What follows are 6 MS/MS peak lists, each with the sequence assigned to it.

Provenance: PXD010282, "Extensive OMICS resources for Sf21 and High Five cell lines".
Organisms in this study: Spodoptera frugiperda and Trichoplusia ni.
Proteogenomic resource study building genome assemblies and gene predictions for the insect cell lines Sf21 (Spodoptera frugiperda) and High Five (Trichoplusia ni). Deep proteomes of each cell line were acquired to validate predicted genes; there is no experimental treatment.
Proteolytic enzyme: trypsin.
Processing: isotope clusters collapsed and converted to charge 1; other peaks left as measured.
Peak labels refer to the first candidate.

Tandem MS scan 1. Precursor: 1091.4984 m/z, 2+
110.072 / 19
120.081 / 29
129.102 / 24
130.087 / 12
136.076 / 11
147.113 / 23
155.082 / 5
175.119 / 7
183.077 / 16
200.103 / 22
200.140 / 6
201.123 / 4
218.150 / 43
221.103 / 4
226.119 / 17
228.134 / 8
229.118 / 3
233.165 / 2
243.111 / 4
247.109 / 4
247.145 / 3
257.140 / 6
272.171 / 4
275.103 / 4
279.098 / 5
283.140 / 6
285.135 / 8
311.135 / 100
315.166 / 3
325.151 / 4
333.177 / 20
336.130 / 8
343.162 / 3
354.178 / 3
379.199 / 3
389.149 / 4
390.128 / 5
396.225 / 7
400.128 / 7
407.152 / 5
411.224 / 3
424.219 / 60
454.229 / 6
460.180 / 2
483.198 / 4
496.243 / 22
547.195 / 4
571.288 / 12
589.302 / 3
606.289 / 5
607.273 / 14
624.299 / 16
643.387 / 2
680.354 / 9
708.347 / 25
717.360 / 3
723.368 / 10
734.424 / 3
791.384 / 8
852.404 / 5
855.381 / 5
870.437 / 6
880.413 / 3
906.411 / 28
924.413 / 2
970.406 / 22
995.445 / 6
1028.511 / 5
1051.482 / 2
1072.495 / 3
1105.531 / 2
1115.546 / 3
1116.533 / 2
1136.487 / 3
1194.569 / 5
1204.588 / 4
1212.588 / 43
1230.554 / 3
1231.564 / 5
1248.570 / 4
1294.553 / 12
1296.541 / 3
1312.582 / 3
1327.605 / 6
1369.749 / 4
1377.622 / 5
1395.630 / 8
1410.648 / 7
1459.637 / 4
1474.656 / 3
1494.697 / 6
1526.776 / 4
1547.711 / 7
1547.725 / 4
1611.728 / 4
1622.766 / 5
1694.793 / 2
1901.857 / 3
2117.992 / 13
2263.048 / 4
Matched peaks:
| m/z | ion |
|---|---|
| 147.113 | y1 |
| 218.150 | y2 |
| 333.177 | y3 |
| 496.243 | y4 |
| 624.299 | y5 |
| 723.368 | y6 |
| 870.437 | y7 |
| 1028.511 | y9 |
| 1115.546 | y10 |
| 1212.588 | y11 |
| 1327.605 | y12 |
| 1474.656 | y13 |
| 1611.728 | y14 |
| 183.077 | b2 |
| 311.135 | b3 |
| 424.219 | b4 |
| 571.288 | b5 |
| 708.347 | b6 |
| 855.381 | b7 |
| 970.406 | b8 |
| 1459.637 | b13 |
| 129.102 | y1-18 |
| 130.087 | y1-17 |
| 200.140 | y2-18 |
| 201.123 | y2-17 |
| 315.166 | y3-18 |
| 606.289 | y5-18 |
| 607.273 | y5-17 |
| 1194.569 | y11-18 |
| 1410.648 | y13-64 |
| 1547.711 | y14-64 |
| 1694.793 | y15-64 |
| 791.384 | b7-64 |
| 906.411 | b8-64 |
| 1136.487 | b10-18 |
| 1248.570 | b12-64 |
| 1294.553 | b12-18 |
| 1395.630 | b13-64 |
| 1494.697 | b14-64 |
| 1622.766 | b15-64 |
| 155.082 | a2 |
| 283.140 | a3 |
| 396.225 | a4 |
| 680.354 | a6 |
| 226.119 | internal-PQ |
| 228.134 | internal-VQ |
| 247.145 | internal-FV |
| 257.140 | internal-FH-28 |
| 279.098 | internal-YD |
| 285.135 | internal-FH |
| 343.162 | internal-PSGT |
| 400.128 | internal-HM[Oxidation]D |
| 547.195 | internal-FHM[Oxidation]D |
| 589.302 | internal-PSGTFV |
| 110.072 | H immonium |
| 120.081 | F immonium |
| 136.076 | Y immonium |
Candidate sequences:
- [Formyl]-GPQLFHM[Oxidation]DPSGTFVQYDAK (0.90)
Mods: formylation on the N-terminus and oxidation on M7
Chemical formula: C98H140N24O31S
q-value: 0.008
Order not shown by the fragments: G1-P2, G11-T12

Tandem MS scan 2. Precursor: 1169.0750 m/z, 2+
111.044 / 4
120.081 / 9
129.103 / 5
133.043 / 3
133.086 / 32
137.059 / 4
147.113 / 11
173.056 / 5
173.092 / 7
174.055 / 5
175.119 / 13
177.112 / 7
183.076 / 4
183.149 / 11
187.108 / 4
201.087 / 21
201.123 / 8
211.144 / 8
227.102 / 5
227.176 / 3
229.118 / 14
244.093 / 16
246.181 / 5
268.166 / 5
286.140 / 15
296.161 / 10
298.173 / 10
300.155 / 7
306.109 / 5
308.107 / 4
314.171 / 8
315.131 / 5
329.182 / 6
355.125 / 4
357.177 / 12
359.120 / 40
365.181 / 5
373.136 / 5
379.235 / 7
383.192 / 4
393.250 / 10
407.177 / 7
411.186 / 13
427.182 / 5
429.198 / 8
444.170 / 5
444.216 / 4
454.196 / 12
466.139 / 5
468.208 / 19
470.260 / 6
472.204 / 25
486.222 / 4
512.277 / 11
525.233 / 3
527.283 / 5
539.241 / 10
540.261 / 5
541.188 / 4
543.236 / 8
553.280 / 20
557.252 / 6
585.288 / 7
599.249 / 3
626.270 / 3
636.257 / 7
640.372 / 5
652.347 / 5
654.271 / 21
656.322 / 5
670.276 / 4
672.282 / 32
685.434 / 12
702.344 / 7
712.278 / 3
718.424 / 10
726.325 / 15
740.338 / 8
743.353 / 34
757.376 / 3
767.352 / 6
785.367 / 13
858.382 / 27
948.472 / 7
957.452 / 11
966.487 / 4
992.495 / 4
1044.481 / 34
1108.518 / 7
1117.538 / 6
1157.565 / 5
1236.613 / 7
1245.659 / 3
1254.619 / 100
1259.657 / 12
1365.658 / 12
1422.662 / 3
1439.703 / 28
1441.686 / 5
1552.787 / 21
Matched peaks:
| m/z | ion |
|---|---|
| 147.113 | y1 |
| 246.181 | y2 |
| 393.250 | y3 |
| 553.280 | y4 |
| 743.353 | y5 |
| 858.382 | y6 |
| 957.452 | y7 |
| 1044.481 | y8 |
| 1157.565 | y9 |
| 1254.619 | y10 |
| 1439.703 | y12 |
| 1552.787 | y13 |
| 201.087 | b2 |
| 314.171 | b3 |
| 429.198 | b4 |
| 486.222 | b5 |
| 557.252 | b6 |
| 672.282 | b7 |
| 785.367 | b8 |
| 129.103 | y1-18 |
| 726.325 | y5-17 |
| 1236.613 | y10-18 |
| 1365.658 | y11-17 |
| 1422.662 | y12-17 |
| 183.076 | b2-18 |
| 296.161 | b3-18 |
| 411.186 | b4-18 |
| 468.208 | b5-18 |
| 539.241 | b6-18 |
| 654.271 | b7-18 |
| 767.352 | b8-18 |
| 173.092 | a2 |
| 757.376 | a8 |
| 173.056 | internal-DG |
| 183.149 | internal-PI-28 |
| 187.108 | internal-SV |
| 201.123 | internal-IS |
| 211.144 | internal-PI |
| 227.176 | internal-IL |
| 229.118 | internal-LD |
| 244.093 | internal-DGA |
| 286.140 | internal-LDG |
| 300.155 | internal-ALD |
| 306.109 | internal-DW[Trp->Kynurenin] |
| 308.107 | internal-C[Carbamidomethyl]F |
| 357.177 | internal-ALDG |
| 359.120 | internal-DGAD |
| 407.177 | internal-C[Carbamidomethyl]FV |
| 466.139 | internal-DW[Trp->Kynurenin]C[Carbamidomethyl] |
| 702.344 | internal-PISVDW[Trp->Kynurenin] |
| 120.081 | F immonium |
| 133.043 | C(cam) immonium |
Candidate sequences:
- EALDGADILGQPISVDW[Trp->Kynurenin]C[Carbamidomethyl]FVK (0.90)
Mods: oxidation to kynurenine on W17 and carbamidomethylation on C18
Chemical formula: C104H161N25O34S
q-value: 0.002
Species: Spodoptera frugiperda
Order not shown by the fragments: E1-A2, G10-Q11

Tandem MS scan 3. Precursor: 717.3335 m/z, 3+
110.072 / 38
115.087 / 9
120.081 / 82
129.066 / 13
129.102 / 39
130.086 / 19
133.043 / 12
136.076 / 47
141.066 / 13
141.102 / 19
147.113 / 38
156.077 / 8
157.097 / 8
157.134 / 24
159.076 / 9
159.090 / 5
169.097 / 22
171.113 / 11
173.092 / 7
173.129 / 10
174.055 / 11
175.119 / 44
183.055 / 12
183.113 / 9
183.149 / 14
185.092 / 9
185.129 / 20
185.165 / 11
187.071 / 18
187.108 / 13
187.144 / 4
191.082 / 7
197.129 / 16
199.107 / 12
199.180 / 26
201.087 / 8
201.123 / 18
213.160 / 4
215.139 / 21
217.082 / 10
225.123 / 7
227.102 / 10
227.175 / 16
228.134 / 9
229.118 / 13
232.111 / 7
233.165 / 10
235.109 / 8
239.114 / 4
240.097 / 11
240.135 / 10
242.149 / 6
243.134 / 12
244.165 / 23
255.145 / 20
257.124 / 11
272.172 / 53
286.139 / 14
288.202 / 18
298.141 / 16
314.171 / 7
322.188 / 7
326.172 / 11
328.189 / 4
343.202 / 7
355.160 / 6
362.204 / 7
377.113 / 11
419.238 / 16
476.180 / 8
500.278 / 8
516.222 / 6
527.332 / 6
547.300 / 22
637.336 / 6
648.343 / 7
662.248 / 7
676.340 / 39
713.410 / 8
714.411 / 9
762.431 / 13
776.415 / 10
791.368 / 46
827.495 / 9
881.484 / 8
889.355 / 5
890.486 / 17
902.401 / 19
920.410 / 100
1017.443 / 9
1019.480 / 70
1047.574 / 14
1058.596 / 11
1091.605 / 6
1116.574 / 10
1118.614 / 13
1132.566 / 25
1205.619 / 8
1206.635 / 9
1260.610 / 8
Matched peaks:
| m/z | ion |
|---|---|
| 175.119 | y1 |
| 272.172 | y2 |
| 419.238 | y3 |
| 547.300 | y4 |
| 676.340 | y5 |
| 791.368 | y6 |
| 920.410 | y7 |
| 1019.480 | y8 |
| 1132.566 | y9 |
| 1260.610 | y10 |
| 187.071 | b2 |
| 286.139 | b3 |
| 662.248 | b6 |
| 1017.443 | b9 |
| 255.145 | y2-17 |
| 902.401 | y7-18 |
| 355.160 | b4-18 |
| 159.076 | a2 |
| 377.113 | internal-SEC[Carbamidomethyl] |
| 476.180 | internal-VSEC[Carbamidomethyl] |
| 516.222 | internal-C[Carbamidomethyl]VQQ |
| 120.081 | F immonium |
| 133.043 | C(cam) immonium |
Candidate sequences:
- ADVSEC[Carbamidomethyl]VQQLVEDEQFPR selected as M+1 (0.99)
Mods: carbamidomethylation on C6
Chemical formula: C90H141N25O34S
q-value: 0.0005
Order not shown by the fragments: A1-D2, S4-C6, V7-Q8

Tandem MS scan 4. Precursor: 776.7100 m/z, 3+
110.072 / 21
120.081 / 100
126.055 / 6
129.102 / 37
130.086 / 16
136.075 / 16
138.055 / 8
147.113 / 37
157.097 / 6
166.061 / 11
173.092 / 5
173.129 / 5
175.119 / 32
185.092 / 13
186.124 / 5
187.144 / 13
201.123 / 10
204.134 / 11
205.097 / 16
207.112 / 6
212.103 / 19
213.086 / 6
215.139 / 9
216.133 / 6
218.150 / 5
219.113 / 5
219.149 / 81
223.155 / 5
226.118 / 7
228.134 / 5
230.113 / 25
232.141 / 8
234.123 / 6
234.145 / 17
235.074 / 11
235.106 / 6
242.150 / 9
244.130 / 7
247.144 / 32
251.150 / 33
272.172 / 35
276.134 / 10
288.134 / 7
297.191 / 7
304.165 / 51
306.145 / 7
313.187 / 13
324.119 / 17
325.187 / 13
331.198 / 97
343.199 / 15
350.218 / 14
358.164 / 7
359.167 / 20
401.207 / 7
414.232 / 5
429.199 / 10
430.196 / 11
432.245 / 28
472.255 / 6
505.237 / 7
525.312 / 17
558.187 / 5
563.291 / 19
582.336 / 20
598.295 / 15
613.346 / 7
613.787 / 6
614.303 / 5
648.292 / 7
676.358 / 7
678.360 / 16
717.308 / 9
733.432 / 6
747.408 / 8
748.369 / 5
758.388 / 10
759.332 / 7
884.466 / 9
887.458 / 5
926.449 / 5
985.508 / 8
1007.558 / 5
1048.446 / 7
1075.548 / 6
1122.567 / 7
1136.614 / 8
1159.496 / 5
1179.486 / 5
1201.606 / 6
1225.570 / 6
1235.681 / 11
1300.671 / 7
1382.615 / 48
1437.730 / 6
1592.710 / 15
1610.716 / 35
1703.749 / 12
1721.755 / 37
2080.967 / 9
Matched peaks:
| m/z | ion |
|---|---|
| 147.113 | y1 |
| 234.145 | y2 |
| 331.198 | y3 |
| 432.245 | y4 |
| 563.291 | y5 |
| 747.408 | y7 |
| 884.466 | y8 |
| 985.508 | y9 |
| 1122.567 | y10 |
| 1610.716 | y15 |
| 2080.967 | y20 |
| 247.144 | b2 |
| 304.165 | b3 |
| 129.102 | y1-18 |
| 130.086 | y1-17 |
| 216.133 | y2-18 |
| 313.187 | y3-18 |
| 157.097 | y3-18^2 |
| 414.232 | y4-18 |
| 1592.710 | y15-18 |
| 1721.755 | y16-17 |
| 219.149 | a2 |
| 173.092 | internal-AT |
| 185.092 | internal-PS |
| 187.144 | internal-TL-28 |
| 205.097 | internal-FG |
| 212.103 | internal-GAT-18 |
| 215.139 | internal-TL |
| 230.113 | internal-GAT |
| 242.150 | internal-LQ |
| 276.134 | internal-FGA |
| 325.187 | internal-TLQ-18 |
| 343.199 | internal-TLQ |
| 110.072 | H immonium |
| 120.081 | F immonium |
Candidate sequences:
- VFGATLQGSDNDHTHAIMTPSK selected as M+1 (0.99)
Mods: none
Chemical formula: C99H155N29O34S
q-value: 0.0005
Order not shown by the fragments: V1-F2, A4-Q7, G8-D12, A16-I17

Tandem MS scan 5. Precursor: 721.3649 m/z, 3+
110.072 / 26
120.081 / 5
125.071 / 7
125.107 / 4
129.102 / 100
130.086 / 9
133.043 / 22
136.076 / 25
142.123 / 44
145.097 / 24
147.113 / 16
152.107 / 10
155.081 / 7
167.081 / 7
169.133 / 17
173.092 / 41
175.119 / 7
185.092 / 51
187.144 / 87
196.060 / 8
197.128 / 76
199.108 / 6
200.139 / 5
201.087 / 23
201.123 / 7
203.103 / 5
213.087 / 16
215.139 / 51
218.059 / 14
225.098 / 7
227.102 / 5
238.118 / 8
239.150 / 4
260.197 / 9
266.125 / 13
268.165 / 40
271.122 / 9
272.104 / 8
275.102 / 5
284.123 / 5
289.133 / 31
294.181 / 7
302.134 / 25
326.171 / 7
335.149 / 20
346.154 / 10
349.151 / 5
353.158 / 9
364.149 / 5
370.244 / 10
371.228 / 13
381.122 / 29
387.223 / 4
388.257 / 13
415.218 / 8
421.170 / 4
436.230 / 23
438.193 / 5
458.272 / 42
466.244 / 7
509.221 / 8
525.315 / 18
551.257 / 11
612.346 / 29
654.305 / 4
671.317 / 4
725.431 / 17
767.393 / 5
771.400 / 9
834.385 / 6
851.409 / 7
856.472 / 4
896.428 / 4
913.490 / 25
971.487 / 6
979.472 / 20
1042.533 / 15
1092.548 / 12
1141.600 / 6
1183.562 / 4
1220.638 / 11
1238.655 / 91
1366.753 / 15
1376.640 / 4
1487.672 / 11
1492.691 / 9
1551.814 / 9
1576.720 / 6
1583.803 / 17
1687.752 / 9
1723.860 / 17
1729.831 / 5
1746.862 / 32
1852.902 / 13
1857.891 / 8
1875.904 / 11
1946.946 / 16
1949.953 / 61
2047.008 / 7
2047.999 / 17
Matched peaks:
| m/z | ion |
|---|---|
| 147.113 | y1 |
| 260.197 | y2 |
| 388.257 | y3 |
| 525.315 | y4 |
| 612.346 | y5 |
| 725.431 | y6 |
| 856.472 | y7 |
| 913.490 | y8 |
| 1042.533 | y9 |
| 1141.600 | y10 |
| 1238.655 | y11 |
| 1366.753 | y12 |
| 1583.803 | y14 |
| 1746.862 | y15 |
| 1875.904 | y16 |
| 1946.946 | y17 |
| 2047.999 | y18 |
| 215.139 | b2 |
| 415.218 | b4 |
| 129.102 | y1-18 |
| 130.086 | y1-17 |
| 370.244 | y3-18 |
| 371.228 | y3-17 |
| 1220.638 | y11-18 |
| 1729.831 | y15-17 |
| 1857.891 | y16-18 |
| 197.128 | b2-18 |
| 268.165 | b3-18 |
| 187.144 | a2 |
| 387.223 | a4 |
| 145.097 | internal-TA-28 |
| 155.081 | internal-TA-18 |
| 173.092 | internal-TA |
| 201.087 | internal-AE |
| 201.123 | internal-LS |
| 218.059 | internal-GC[Carbamidomethyl] |
| 225.098 | internal-SH |
| 266.125 | internal-HQ |
| 284.123 | internal-TAE-18 |
| 289.133 | internal-C[Carbamidomethyl]K |
| 302.134 | internal-TAE |
| 326.171 | internal-PVE |
| 346.154 | internal-GC[Carbamidomethyl]K |
| 353.158 | internal-SHQ |
| 364.149 | internal-AEY |
| 381.122 | internal-YGC[Carbamidomethyl] |
| 421.170 | internal-AEYG |
| 466.244 | internal-LSHQ |
| 509.221 | internal-YGC[Carbamidomethyl]K |
| 110.072 | H immonium |
| 133.043 | C(cam) immonium |
| 136.076 | Y immonium |
Candidate sequences:
- ITAEYGC[Carbamidomethyl]KPVEGMLSHQLK selected as M+1 (0.99)
Mods: carbamidomethylation on C7
Chemical formula: C94H153N25O29S2
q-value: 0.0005
Species: Spodoptera frugiperda
Order not shown by the fragments: G6-C7

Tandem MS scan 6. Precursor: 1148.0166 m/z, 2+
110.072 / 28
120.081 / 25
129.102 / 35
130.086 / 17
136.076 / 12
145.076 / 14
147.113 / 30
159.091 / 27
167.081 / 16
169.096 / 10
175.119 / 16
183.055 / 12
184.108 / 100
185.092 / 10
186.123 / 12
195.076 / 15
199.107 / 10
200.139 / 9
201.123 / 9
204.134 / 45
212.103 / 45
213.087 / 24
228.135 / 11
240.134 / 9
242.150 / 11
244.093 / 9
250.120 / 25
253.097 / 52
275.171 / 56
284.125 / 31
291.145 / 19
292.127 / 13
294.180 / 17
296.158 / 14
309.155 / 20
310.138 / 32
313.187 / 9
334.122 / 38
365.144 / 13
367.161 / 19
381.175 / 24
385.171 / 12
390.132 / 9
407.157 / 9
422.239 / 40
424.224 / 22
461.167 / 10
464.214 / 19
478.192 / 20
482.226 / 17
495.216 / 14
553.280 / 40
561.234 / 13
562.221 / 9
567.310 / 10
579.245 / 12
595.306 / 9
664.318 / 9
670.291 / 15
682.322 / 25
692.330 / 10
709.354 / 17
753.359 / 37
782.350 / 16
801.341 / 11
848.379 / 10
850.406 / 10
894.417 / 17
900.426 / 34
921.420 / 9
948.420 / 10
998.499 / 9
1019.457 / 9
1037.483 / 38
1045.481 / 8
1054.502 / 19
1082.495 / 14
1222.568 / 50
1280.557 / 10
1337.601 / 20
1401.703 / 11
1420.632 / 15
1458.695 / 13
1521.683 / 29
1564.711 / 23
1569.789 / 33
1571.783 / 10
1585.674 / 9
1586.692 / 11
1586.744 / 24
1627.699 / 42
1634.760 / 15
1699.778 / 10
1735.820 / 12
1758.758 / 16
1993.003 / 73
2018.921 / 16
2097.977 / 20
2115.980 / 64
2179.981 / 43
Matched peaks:
| m/z | ion |
|---|---|
| 147.113 | y1 |
| 204.134 | y2 |
| 275.171 | y3 |
| 422.239 | y4 |
| 553.280 | y5 |
| 682.322 | y6 |
| 753.359 | y7 |
| 900.426 | y8 |
| 1037.483 | y9 |
| 1222.568 | y11 |
| 1337.601 | y12 |
| 1585.674 | y14 |
| 2179.981 | y20 |
| 212.103 | b2 |
| 309.155 | b3 |
| 495.216 | b5 |
| 709.354 | b7 |
| 129.102 | y1-18 |
| 130.086 | y1-17 |
| 186.123 | y2-18 |
| 664.318 | y6-18 |
| 1420.632 | y13-64 |
| 1521.683 | y14-64 |
| 1634.760 | y15-64 |
| 1735.820 | y16-64 |
| 2018.921 | y19-64 |
| 2115.980 | y20-64 |
| 195.076 | b2-17 |
| 291.145 | b3-18 |
| 292.127 | b3-17 |
| 407.157 | b4-17 |
| 478.192 | b5-17 |
| 579.245 | b6-17 |
| 692.330 | b7-17 |
| 184.108 | a2 |
| 185.092 | internal-PD-28 |
| 213.087 | internal-PD |
| 284.125 | internal-PDA |
| 310.138 | internal-PPD |
| 381.175 | internal-PPDA |
| 385.171 | internal-PDAT |
| 482.226 | internal-PPDAT |
| 595.306 | internal-PPDATL |
| 110.072 | H immonium |
| 120.081 | F immonium |
Candidate sequences:
- NPPDATLTM[Oxidation]DGQHFAEMFAGK selected as M+1 (0.99)
Mods: oxidation on M9
Chemical formula: C99H148N26O33S2
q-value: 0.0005
Species: Spodoptera frugiperda
Order not shown by the fragments: D4-A5, T6-L7, T8-M9, G11-Q12